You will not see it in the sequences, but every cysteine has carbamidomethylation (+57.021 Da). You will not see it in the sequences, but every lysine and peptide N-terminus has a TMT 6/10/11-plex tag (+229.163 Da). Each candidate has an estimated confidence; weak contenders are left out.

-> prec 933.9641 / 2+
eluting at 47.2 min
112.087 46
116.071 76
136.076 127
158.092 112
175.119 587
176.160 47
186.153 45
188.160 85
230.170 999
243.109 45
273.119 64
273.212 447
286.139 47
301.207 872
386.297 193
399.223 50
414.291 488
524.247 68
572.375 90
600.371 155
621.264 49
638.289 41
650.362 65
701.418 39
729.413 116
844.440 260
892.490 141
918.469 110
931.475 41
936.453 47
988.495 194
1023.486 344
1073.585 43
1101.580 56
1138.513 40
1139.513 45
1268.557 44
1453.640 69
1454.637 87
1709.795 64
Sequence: ALWEDSGIQNAYDR
Probability correct: 99%
Formula: C79[13C]4H124N21[15N]O27; Monoisotopic mass: 1865.9111 Da; Error: +1.4 ppm; From protein: Guanine nucleotide-binding protein subunit alpha-13 (Gna13, P27601); Location: 151-164
Matched peaks:
R-NH3 immonium	112.09
Y immonium	136.08
y1-NH3	158.09
y1	175.12
whole tag	230.17
int QN	243.11
y2-NH3	273.12
a1	273.21
b1	301.21
a2	386.30
b2	414.29
y4	524.25
a3	572.38
b3	600.37
y5-NH3	621.26
y5	638.29
a4	701.42
b4	729.41
b5	844.44
b6	931.48
y8	936.45
b7	988.50
y9	1023.49
a8	1073.59
b8	1101.58
y10	1138.51
y10 13C	1139.51
y12	1453.64
y12 13C	1454.64

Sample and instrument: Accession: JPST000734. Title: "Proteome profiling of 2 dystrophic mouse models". The origin of the sample is Mus musculus. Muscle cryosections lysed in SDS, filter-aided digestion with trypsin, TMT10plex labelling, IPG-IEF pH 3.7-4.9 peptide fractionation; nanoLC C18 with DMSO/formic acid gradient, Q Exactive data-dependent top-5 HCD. The sample: strain: C57BL/6 background; material: tibialis anterior muscle; health: mixed: healthy and Duchenne muscular dystrophy models; time: 80 weeks of age; multiplexed genotypes: wild type, mdx, mdx52 (3 mice each); fraction: IEF fraction 17. Proteins were subjected to digestion with trypsin. Acquisition details: instrument Q Exactive, fragmentation HCD.